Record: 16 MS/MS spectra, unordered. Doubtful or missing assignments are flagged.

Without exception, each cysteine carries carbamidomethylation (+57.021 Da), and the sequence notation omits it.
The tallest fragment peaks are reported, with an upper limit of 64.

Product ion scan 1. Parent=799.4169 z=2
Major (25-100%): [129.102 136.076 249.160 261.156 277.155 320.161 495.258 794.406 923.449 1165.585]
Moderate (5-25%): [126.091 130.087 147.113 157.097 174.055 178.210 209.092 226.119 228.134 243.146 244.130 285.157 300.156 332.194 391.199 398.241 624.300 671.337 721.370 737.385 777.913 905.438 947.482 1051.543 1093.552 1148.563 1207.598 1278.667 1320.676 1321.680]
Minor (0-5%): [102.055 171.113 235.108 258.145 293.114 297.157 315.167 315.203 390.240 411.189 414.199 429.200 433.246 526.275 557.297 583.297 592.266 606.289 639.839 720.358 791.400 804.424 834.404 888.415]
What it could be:
- (ac)-LYLNKEGLEYANK at M+1 - confident
Mods: acetylation on the N-terminus
Peaks accounted for: imm(E) 102.055 | y1-H2O+ 129.102 | y1-NH3+ 130.087 | imm(Y) 136.076 | y1+ 147.113 | internal GL 171.113 | internal LN 228.134 | internal YA 235.108 | y2-H2O+ 243.146 | y2-NH3+ 244.130 | internal YL-CO 249.160 | internal KE 258.145 | y2+ 261.156 | internal YL 277.155 | internal EY 293.114 | internal EGL 300.156 | y3-NH3+ 315.167 | y3+ 332.194 | internal YLN 391.199 | internal EGLE 429.200 | y4+ 495.258 | y9++ 526.275 | y10++ 583.297 | y5-H2O+ 606.289 | y5+ 624.300 | y11++ 639.839 | y6-NH3+ 720.358 | y12++ 721.370 | y6+ 737.385 | y7+ 794.406 | y8-H2O+ 905.438 | y8+ 923.449 | y9+ 1051.543 | y10-NH3+ 1148.563 | y10+ 1165.585 | y11+ 1278.667

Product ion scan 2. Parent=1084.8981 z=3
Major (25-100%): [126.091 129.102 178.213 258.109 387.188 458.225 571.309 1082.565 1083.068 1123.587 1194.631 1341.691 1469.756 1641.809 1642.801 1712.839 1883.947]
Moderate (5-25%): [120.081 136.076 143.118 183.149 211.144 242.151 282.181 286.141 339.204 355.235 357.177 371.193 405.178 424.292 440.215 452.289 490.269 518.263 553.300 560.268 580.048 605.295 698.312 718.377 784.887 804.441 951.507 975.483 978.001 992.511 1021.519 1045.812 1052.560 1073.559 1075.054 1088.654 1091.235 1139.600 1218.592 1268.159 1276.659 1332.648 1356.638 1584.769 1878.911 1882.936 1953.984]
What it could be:
- (ac)-TDKALFGAEIPIAGIAGDQFAATFGQACLKK at M+1 - confident
Mods: acetylation on the N-terminus
Peaks accounted for: imm(F) 120.081 | y1-H2O+ 129.102 | internal IP-CO 183.149 | internal IP 211.144 | internal IAG 242.151 | internal GAE 258.109 | internal PIA 282.181 | internal PIAG 339.204 | internal IAGI 355.235 | internal IAGD 357.177 | internal GAEI 371.193 | b3+ 387.188 | internal FGAE 405.178 | b4-H2O+ 440.215 | internal PIAGI 452.289 | b4+ 458.225 | y9-NH3++ 518.263 | b5-H2O+ 553.300 | b5+ 571.309 | b6+ 718.377 | y7+ 804.441 | y8+ 951.507 | b9+ 975.483 | y9+ 1052.560 | y21-H2O++ 1073.559 | y21++ 1082.565 | y21++ M+1 1083.068 | y10+ 1123.587 | y11+ 1194.631 | y12+ 1341.691 | y13+ 1469.756 | y14+ 1584.769 | y15+ 1641.809 | y15+ M+1 1642.801 | y16+ 1712.839 | y18+ 1882.936 | y18+ M+1 1883.947 | y19+ 1953.984

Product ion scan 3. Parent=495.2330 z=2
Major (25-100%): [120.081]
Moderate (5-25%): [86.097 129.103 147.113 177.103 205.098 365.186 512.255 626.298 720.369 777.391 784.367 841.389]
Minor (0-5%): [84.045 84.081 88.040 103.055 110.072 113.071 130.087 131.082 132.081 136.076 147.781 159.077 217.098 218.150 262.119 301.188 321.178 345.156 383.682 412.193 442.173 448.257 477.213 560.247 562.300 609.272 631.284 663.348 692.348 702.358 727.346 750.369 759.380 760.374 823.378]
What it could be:
- FGGTNFM(ox)AK at M+1 - confident
Mods: oxidation on M7
Peaks accounted for: imm(K-NH3) 84.081 | imm(F) 120.081 | y1-H2O+ 129.103 | y1-NH3+ 130.087 | internal GT-CO 131.082 | y1+ 147.113 | internal GT 159.077 | a2+ 177.103 | b2+ 205.098 | y2+ 218.150 | b3+ 262.119 | y3-CH4SO+ 301.188 | b4-H2O+ 345.156 | y3+ 365.186 | y7-H2O++ 383.682 | y8-H2O++ 412.193 | y4-CH4SO+ 448.257 | b5+ 477.213 | y4+ 512.255 | y5-CH4SO+ 562.300 | y5-NH3+ 609.272 | y5+ 626.298 | y6-CH4SO+ 663.348 | y7-CH4SO+ 720.369 | y6+ 727.346 | y8-CH4SO+ 777.391 | y7+ 784.367 | y8-H2O+ 823.378 | y8+ 841.389

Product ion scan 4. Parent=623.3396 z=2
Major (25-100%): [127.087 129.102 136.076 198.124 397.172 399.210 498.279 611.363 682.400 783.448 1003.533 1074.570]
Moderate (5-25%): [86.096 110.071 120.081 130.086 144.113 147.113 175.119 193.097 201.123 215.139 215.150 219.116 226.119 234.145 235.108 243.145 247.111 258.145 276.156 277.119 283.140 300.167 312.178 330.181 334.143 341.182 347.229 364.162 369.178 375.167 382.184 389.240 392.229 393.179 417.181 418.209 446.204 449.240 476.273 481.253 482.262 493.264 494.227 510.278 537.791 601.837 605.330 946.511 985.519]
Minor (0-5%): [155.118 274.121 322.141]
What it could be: unidentified

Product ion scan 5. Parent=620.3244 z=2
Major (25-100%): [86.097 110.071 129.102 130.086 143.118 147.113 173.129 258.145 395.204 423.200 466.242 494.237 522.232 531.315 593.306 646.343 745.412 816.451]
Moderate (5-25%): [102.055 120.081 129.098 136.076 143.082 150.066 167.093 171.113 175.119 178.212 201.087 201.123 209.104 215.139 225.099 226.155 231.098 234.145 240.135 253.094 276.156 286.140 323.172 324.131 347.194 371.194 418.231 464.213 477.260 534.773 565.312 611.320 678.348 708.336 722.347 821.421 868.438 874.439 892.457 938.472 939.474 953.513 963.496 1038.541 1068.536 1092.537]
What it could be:
- GIDHAVN(deam)LAAEK at M+1 - confident
Mods: deamidation on N7
Peaks accounted for: imm(L/I) 86.097 | imm(E) 102.055 | imm(H) 110.071 | y1-H2O+ 129.102 | y1-NH3+ 130.086 | internal AA 143.082 | a2+ 143.118 | y1+ 147.113 | b2+ 171.113 | internal AE 201.087 | internal HA 209.104 | internal DH-CO 225.099 | internal DH 253.094 | a3+ 258.145 | y2+ 276.156 | b3+ 286.140 | internal DHA 324.131 | y3+ 347.194 | internal N(deam)LAA 371.194 | a4+ 395.204 | y4+ 418.231 | b4+ 423.200 | a5+ 466.242 | y9++ 477.260 | b5+ 494.237 | y5+ 531.315 | y10++ 534.773 | a6+ 565.312 | b6+ 593.306 | y6+ 646.343 | b7+ 708.336 | y7+ 745.412 | y8+ 816.451 | b8+ 821.421 | b9-H2O+ 874.439 | b9+ 892.457 | y9+ 953.513 | b10+ 963.496 | y10+ 1068.536 | b11+ 1092.537

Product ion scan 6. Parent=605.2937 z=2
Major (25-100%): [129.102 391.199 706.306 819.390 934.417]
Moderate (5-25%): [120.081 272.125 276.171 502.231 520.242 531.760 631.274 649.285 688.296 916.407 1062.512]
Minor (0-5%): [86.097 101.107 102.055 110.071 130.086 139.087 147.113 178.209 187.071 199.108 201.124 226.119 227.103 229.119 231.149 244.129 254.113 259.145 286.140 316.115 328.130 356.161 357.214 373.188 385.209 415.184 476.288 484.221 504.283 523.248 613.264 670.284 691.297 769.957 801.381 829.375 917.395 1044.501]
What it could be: none found

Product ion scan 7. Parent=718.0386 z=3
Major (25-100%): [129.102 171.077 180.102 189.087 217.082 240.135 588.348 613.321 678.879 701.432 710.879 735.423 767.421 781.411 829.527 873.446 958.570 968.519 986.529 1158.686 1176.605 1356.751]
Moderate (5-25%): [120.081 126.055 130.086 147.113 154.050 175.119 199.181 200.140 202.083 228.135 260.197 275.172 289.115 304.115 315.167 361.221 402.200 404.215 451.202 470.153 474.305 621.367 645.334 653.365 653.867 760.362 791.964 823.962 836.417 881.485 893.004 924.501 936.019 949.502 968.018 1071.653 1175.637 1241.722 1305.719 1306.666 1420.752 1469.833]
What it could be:
- SESSNLLDM(ox)SIEKLNLSVR at M+1 - confident
Mods: oxidation on M9
Peaks accounted for: y1+ 175.119 | a2+ 189.087 | internal NL-CO 200.140 | internal SN 202.083 | b2+ 217.082 | internal NL 228.135 | internal SSN 289.115 | b3+ 304.115 | internal SNL 315.167 | y3+ 361.221 | internal SSNL 402.200 | y4+ 474.305 | y5+ 588.348 | y11-CH4SO++ 621.367 | y11++ 653.365 | y11++ M+1 653.867 | y12-CH4SO++ 678.879 | y6+ 701.432 | y12++ 710.879 | y13-CH4SO++ 735.423 | y13++ 767.421 | y14-CH4SO++ 791.964 | y14++ 823.962 | y7+ 829.527 | y16++ 924.501 | y17-CH4SO++ 936.019 | y8+ 958.570 | y17++ 968.018 | y17++ M+1 968.519 | y9+ 1071.653 | y10+ 1158.686 | y11-CH4SO+ 1241.722 | y11+ 1305.719 | y12-CH4SO+ 1356.751 | y12+ 1420.752 | y13-CH4SO+ 1469.833

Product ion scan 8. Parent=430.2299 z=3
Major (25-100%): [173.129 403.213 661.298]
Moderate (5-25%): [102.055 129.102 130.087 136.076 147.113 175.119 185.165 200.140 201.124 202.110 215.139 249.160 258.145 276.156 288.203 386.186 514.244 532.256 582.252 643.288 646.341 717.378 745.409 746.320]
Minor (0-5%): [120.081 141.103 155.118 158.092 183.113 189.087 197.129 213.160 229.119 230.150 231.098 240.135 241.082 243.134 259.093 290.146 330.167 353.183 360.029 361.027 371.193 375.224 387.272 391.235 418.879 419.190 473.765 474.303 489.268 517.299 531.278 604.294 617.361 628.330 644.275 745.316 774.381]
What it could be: none found

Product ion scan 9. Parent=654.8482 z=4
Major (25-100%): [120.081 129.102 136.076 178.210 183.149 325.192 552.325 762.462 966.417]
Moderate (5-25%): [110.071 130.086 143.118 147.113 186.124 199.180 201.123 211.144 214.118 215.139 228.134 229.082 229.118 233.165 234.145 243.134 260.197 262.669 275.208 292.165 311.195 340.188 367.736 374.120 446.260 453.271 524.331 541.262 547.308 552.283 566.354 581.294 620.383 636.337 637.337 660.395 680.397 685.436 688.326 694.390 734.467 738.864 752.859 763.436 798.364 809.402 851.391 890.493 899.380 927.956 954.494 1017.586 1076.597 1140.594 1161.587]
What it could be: none found

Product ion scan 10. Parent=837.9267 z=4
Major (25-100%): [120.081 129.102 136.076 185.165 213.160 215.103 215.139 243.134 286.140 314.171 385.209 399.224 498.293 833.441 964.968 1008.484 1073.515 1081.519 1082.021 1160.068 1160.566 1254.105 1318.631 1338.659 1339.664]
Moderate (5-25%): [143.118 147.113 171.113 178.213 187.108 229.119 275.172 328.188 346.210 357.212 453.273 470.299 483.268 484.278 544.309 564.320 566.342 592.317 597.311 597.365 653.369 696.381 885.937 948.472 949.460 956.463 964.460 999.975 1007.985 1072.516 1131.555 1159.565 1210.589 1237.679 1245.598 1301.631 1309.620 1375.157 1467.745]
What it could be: no peptide assigned

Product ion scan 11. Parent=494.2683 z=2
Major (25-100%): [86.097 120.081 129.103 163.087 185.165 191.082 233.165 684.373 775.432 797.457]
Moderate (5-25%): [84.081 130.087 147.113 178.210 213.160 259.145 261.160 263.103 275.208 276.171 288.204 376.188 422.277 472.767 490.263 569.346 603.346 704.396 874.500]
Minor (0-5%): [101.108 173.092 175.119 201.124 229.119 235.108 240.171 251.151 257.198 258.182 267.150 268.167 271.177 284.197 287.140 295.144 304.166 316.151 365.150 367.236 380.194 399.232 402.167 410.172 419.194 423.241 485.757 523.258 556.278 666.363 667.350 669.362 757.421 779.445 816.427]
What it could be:
- (ac)-FLDFFKK at M+1 - probable
Mods: acetylation on the N-terminus
Peaks accounted for: imm(K-NH3) 84.081 | imm(L/I) 86.097 | imm(K) 101.108 | imm(F) 120.081 | y1-H2O+ 129.103 | y1-NH3+ 130.087 | y1+ 147.113 | internal LD-CO 201.124 | internal LD 229.119 | internal DF-CO 235.108 | y2-H2O+ 257.198 | y2-NH3+ 258.182 | internal DF 263.103 | internal FF-CO 267.150 | y2+ 275.208 | internal FK 276.171 | internal FF 295.144 | internal LDF 376.188 | y6++ 399.232 | internal DFF 410.172 | y3+ 422.277 | internal FFK 423.241 | internal LDFF 523.258 | y4+ 569.346 | y5-H2O+ 666.363 | y5-NH3+ 667.350 | y5+ 684.373 | y6-H2O+ 779.445 | y6+ 797.457

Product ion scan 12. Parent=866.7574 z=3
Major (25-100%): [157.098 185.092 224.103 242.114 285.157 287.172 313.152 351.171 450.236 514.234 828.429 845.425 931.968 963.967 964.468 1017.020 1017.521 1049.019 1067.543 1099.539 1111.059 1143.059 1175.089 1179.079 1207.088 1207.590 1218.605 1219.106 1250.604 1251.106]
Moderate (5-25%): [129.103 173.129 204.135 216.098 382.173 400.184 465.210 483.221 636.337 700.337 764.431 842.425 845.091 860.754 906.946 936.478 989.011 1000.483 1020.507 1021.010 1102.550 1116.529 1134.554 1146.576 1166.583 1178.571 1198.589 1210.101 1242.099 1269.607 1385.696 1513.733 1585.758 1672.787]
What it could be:
- PSGASTGINEAVELRDGDKSVYM(ox)GK at M+1 - confident
Mods: oxidation on M23
Peaks accounted for: y1-H2O+ 129.103 | a2+ 157.098 | b2+ 185.092 | y2+ 204.135 | internal SGA 216.098 | b3-H2O+ 224.103 | b3+ 242.114 | a4+ 285.157 | y3-CH4SO+ 287.172 | b4+ 313.152 | y3+ 351.171 | b5-H2O+ 382.173 | b5+ 400.184 | y4-CH4SO+ 450.236 | b6-H2O+ 483.221 | y4+ 514.234 | y6-CH4SO+ 636.337 | y6+ 700.337 | y7-CH4SO+ 764.431 | y7+ 828.429 | y15++ 842.425 | prec-CH4SO+++ 845.091 | prec-CH4SO+++ M+1 845.425 | prec-NH3+++ 860.754 | y16++ 906.946 | y17-CH4SO++ 931.968 | y9-CH4SO+ 936.478 | y17++ 963.967 | y17++ M+1 964.468 | y9+ 1000.483 | y19-CH4SO++ 1017.020 | y19-CH4SO++ M+1 1017.521 | y18++ 1020.507 | y18++ M+1 1021.010 | y19++ 1049.019 | y20-CH4SO++ 1067.543 | y20++ 1099.539 | y21-CH4SO++ 1111.059 | y21-NH3++ 1134.554 | y21++ 1143.059 | y22-CH4SO++ 1146.576 | y23-CH4SO++ 1175.089 | y22++ 1178.571 | y22++ M+1 1179.079 | y23++ 1207.088 | y23++ M+1 1207.590 | y24-CH4SO++ 1218.605 | y24-CH4SO++ M+1 1219.106 | y24-NH3++ 1242.099 | y24++ 1250.604 | y24++ M+1 1251.106 | y13+ 1513.733

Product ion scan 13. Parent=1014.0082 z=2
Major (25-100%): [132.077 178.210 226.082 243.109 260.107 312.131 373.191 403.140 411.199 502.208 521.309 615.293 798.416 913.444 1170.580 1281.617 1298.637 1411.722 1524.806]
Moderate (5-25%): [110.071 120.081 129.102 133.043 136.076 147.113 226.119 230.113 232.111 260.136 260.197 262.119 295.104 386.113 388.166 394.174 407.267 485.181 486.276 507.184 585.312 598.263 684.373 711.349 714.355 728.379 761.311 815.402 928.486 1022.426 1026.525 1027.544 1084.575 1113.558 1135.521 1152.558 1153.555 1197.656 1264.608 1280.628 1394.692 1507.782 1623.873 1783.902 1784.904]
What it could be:
- NQCVLIQGSIDNYNFLK at M+1 - confident
Mods: only the fixed ones
Peaks accounted for: imm(F) 120.081 | y1-H2O+ 129.102 | imm(C(cam)) 133.043 | imm(Y) 136.076 | y1+ 147.113 | b2-NH3+ 226.082 | internal CV-CO 232.111 | b2+ 243.109 | internal CV 260.107 | y2+ 260.197 | internal NF 262.119 | internal CVL 373.191 | b3-NH3+ 386.113 | internal QCV 388.166 | b3+ 403.140 | y3+ 407.267 | b4-NH3+ 485.181 | internal CVLI 486.276 | b4+ 502.208 | internal DNYN 507.184 | y4+ 521.309 | b5-NH3+ 598.263 | b5+ 615.293 | y5+ 684.373 | b6-NH3+ 711.349 | b6+ 728.379 | y6+ 798.416 | y8+ 1026.525 | y8+ M+1 1027.544 | y10-NH3+ 1153.555 | y10+ 1170.580 | y11-H2O+ 1280.628 | y11-NH3+ 1281.617 | y11+ 1298.637 | y12-NH3+ 1394.692 | y12+ 1411.722 | y13-NH3+ 1507.782 | y13+ 1524.806 | y14+ 1623.873 | y15+ 1783.902 | y15+ M+1 1784.904

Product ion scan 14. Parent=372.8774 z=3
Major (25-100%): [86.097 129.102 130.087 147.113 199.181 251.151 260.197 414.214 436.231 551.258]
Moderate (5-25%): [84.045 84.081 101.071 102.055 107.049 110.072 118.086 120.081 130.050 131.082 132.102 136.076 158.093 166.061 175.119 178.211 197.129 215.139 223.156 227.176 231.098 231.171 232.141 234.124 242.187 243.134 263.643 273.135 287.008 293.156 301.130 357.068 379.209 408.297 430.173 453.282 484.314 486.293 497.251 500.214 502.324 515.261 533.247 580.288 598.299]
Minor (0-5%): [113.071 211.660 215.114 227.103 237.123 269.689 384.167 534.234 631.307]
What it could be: unknown

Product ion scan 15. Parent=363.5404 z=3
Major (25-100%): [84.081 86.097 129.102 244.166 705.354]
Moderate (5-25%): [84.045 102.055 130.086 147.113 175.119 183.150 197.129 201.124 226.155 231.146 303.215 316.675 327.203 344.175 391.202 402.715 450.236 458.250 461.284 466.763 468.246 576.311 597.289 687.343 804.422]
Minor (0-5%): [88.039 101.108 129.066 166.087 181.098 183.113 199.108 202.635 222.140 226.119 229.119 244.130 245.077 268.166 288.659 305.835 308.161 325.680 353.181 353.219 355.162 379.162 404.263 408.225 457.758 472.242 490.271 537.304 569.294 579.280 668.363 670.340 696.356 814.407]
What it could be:
- (ac)-IKVEDGTKR at M+1 - probable
Mods: acetylation on the N-terminus
Peaks accounted for: imm(E-H2O) 84.045 | imm(K-NH3) 84.081 | imm(L/I) 86.097 | imm(D) 88.039 | imm(K) 101.108 | imm(E) 102.055 | y1+ 175.119 | y3++ 202.635 | y4-H2O++ 222.140 | y4++ 231.146 | y5++ 288.659 | y2+ 303.215 | y6-H2O++ 344.175 | y6++ 353.181 | y7++ 402.715 | y3+ 404.263 | y8-H2O++ 457.758 | y8-NH3++ 458.250 | y4+ 461.284 | y8++ 466.763 | internal KVED 472.242 | y5+ 576.311 | y6-H2O+ 687.343 | y6+ 705.354 | y7+ 804.422

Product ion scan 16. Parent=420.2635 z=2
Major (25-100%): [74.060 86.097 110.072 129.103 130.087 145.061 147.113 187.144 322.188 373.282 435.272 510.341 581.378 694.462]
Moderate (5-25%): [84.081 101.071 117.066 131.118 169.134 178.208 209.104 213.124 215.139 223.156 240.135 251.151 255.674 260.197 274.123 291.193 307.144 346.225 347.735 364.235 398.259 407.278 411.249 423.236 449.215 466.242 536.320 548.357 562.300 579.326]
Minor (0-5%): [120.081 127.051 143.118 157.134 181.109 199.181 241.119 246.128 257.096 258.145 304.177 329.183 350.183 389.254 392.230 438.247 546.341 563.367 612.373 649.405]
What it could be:
- (ac)-TLAHLLK at M+2 - probable
Mods: acetylation on the N-terminus
Peaks accounted for: imm(T) 74.060 | imm(K-NH3) 84.081 | imm(L/I) 86.097 | imm(H) 110.072 | y1-H2O+ 129.103 | y1-NH3+ 130.087 | y1+ 147.113 | y4++ 255.674 | y2+ 260.197 | y5++ 291.193 | internal LAH 322.188 | y6++ 347.735 | internal HLL 364.235 | y3+ 373.282 | internal LAHL 435.272 | y4+ 510.341 | y5+ 581.378 | y6+ 694.462

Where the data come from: This one is from Borreliella burgdorferi.